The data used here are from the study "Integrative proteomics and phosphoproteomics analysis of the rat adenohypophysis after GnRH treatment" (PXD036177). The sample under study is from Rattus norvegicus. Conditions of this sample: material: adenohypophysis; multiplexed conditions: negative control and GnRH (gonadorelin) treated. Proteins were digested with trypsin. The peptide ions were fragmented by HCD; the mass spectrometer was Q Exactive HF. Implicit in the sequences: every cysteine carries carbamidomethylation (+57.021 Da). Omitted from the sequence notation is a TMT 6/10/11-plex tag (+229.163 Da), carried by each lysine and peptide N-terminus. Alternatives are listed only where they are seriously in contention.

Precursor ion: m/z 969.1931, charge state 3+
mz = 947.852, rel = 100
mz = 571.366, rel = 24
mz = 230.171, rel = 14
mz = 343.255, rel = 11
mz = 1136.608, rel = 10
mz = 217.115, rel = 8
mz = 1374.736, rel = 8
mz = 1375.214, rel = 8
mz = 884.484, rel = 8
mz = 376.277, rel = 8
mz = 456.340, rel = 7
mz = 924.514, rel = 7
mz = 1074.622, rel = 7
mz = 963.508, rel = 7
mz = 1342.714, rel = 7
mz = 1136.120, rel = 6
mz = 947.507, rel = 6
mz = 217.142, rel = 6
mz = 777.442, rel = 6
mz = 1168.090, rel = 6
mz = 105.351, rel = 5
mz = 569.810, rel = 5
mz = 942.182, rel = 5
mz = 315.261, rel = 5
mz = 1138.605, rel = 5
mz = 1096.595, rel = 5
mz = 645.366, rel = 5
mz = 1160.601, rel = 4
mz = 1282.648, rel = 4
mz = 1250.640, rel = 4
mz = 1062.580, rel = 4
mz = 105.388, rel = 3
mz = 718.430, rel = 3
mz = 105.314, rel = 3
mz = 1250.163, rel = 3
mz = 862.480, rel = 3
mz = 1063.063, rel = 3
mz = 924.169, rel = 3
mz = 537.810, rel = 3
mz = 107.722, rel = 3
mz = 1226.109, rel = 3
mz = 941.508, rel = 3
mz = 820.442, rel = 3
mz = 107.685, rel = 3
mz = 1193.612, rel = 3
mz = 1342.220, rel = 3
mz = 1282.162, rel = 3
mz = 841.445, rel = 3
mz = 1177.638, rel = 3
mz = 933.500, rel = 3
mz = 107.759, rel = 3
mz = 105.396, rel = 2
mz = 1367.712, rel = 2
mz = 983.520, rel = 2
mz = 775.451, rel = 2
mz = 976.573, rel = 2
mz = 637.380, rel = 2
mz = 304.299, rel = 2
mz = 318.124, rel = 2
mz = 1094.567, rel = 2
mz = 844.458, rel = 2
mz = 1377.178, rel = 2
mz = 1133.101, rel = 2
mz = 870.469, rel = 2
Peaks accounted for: nothing assigned
Interpretation: no peptide assigned
Measured neutral mass: 2904.557 Da